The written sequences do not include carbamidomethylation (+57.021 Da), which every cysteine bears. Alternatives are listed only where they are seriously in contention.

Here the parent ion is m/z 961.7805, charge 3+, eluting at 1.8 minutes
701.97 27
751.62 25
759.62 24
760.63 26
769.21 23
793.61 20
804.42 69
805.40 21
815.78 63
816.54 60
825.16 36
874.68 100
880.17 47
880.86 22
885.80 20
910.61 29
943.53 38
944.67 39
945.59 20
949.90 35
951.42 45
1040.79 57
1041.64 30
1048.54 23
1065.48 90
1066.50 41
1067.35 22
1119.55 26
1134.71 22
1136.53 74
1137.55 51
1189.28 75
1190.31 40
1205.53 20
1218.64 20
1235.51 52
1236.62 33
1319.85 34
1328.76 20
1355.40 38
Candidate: EVPAFAADANGYLDTLVANFNEEDAAR 90%
Modifications: none | Calculated mass: 2882.3359 Da | Mass error: -5.6 ppm | Explained intensity: 54% | Precursor neutral mass: 2882.320 Da | Order taken from the database: E1-N10, G11-L16, N21-A25
Annotated peaks:
701.97 27 ?
751.62 25 ?
759.62 24 b15-H2O^2
760.63 26 ?
769.21 23 ?
793.61 20 ?
804.42 69 y7
805.40 21 y7 M+1
815.78 63 ?
816.54 60 ?
825.16 36 b16^2
874.68 100 b17^2
880.17 47 ?
880.86 22 ?
885.80 20 ?
910.61 29 ?
943.53 38 ?
944.67 39 ?
945.59 20 ?
949.90 35 y17^2
951.42 45 y8
1040.79 57 b20^2
1041.64 30 ?
1048.54 23 y9-NH3
1065.48 90 y9
1066.50 41 y9 M+1
1067.35 22 ?
1119.55 26 y10-NH3
1134.71 22 ?
1136.53 74 y10
1137.55 51 y10 M+1
1189.28 75 ?
1190.31 40 ?
1205.53 20 ?
1218.64 20 ?
1235.51 52 y11
1236.62 33 y11 M+1
1319.85 34 b25^2
1328.76 20 ?
1355.40 38 b26^2

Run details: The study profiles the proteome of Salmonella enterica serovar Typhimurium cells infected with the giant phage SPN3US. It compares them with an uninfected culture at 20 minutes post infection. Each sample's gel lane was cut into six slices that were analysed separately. The sample was digested using trypsin. Source instrument: LTQ Orbitrap Velos. Low-resolution MS/MS; allow 0.5 m/z on fragment masses.